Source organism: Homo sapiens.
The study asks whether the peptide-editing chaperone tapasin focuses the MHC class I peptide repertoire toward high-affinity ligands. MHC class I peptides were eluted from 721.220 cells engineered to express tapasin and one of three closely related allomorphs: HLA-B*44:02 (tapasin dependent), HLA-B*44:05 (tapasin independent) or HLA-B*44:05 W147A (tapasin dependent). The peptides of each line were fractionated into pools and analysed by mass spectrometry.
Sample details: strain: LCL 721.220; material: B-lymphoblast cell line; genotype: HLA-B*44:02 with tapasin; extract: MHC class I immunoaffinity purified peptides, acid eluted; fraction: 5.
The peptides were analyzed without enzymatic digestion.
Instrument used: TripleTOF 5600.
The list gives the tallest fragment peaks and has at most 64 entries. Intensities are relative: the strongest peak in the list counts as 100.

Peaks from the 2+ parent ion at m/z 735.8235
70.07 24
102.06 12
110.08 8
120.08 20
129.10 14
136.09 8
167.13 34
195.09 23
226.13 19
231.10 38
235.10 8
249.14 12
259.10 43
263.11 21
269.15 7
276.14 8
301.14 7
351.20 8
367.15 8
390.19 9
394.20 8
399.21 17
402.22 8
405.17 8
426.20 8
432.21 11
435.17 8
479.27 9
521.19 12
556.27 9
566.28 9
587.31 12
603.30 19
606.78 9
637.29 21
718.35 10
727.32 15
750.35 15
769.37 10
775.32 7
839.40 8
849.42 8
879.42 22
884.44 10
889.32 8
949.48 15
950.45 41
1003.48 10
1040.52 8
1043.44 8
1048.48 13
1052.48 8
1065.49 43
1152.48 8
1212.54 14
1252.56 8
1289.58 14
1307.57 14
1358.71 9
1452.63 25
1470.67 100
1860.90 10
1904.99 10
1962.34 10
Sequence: EEFDAEFQRHY [secure]
Formula: C66H87N17O22
Theoretical neutral mass: 1469.6212 Da
Mass error: +7.7 ppm
Explained intensity: 27%
Bonds covered: 6 of 10
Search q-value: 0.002
Residues the ladder does not order: E6-F7, Q8-R9, H10-Y11
What each peak is: 102.06 is a1; 231.10 is a2; 259.10 is b2; 521.19 is b4; 603.30 is y4; 606.78 is y9 2+; 879.42 is y6; 950.45 is y7; 1065.49 is y8; 1152.48 is b9; 1212.54 is y9